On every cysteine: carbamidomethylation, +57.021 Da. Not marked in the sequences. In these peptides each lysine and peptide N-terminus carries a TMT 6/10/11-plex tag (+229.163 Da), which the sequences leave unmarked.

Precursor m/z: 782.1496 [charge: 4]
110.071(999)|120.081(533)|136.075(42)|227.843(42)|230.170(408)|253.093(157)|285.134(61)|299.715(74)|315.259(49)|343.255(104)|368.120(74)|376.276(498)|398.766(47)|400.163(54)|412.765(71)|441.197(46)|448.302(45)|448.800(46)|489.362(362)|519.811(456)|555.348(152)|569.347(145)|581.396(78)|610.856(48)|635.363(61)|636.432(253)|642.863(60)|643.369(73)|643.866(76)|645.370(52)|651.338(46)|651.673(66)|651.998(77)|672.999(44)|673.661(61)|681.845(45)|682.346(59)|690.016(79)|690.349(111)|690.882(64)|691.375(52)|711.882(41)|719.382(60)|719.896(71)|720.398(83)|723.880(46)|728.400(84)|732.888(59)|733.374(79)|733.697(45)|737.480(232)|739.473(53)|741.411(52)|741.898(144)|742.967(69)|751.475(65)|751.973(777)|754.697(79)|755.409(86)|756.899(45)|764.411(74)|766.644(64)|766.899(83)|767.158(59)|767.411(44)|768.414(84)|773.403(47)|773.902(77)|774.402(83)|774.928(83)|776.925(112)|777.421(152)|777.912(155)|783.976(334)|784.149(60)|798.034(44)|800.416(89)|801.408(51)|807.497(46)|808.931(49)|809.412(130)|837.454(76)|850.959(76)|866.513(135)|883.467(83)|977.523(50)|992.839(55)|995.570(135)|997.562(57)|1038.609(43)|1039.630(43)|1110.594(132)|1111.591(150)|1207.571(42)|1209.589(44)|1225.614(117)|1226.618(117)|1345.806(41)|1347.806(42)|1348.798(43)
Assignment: LVRPEVDVM[+15.9949]CTAFHDN[+0.9840]EETFLK
Estimated probability: 98%
Mods: oxidation on M9 and deamidation on N16
Precursor mass error: +2.5 ppm
Explained intensity: 55%
Bonds covered: 17 of 21
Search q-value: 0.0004
Organism: Homo sapiens
Observed mass: 3124.569 Da
Order taken from the database: V2-R3, P4-E5, V6-D7, C10-T11
Annotated peaks:
376.28 → y1+
489.36 → y2+
636.43 → y3+
737.48 → y4+
866.51 → y5+
995.57 → y6+
1110.59 → y7+
1225.61 → y8+
681.85 → y9++
343.26 → b1+
299.72 → b3++
412.77 → b5++
1038.61 → b7+
519.81 → b7++
569.35 → b8++
642.86 → b9++
773.40 → b11++
808.93 → b12++
581.40 → b3-NH3+
807.50 → b5-NH3+
764.41 → b11-H2O++
800.42 → b12-NH3++
315.26 → a1+
253.09 → int. HD
285.13 → int. FH
368.12 → int. HDN[+0.9840]
400.16 → int. FHD
441.20 → int. PEVD
110.07 → immonium H
120.08 → immonium F
230.17 → whole tag
643.37 → b9++ M+1
643.87 → b9++ M+2
682.35 → y9++ M+1
773.90 → b11++ M+1
774.40 → b11++ M+2
1111.59 → y7+ M+1
1226.62 → y8+ M+1

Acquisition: Organism: Homo sapiens. Digestion of the proteins employed trypsin. MS2 spectra: HCD, acquired on Orbitrap Exploris 480.